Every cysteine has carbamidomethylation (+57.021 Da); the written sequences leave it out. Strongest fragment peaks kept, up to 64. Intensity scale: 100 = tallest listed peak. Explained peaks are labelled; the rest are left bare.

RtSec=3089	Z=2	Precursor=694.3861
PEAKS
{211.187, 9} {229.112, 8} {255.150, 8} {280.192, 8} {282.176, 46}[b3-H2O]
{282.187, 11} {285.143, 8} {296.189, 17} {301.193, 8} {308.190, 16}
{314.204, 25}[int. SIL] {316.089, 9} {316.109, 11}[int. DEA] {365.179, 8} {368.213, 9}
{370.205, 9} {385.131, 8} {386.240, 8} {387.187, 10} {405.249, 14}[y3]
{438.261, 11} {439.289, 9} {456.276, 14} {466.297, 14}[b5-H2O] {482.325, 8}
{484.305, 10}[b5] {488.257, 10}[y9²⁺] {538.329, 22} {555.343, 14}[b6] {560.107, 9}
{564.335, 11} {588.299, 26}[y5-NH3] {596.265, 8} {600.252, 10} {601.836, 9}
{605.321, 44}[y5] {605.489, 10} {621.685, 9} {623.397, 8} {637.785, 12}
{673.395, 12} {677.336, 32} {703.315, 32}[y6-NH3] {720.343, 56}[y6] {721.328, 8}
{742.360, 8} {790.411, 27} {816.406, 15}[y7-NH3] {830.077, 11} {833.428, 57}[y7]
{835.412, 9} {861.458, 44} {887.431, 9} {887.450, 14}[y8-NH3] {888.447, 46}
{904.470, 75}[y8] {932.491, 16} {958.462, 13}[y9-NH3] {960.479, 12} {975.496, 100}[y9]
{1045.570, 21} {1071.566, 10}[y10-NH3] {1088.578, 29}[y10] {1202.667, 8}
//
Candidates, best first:
* VSILAAIDEASK(+43.01)K (0.80)
* VSILAAIDEASKK(+43.01) (0.10)
Precursor neutral mass: 1386.758 Da

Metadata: Protein cleavage by trypsin. Run on timsTOF Pro.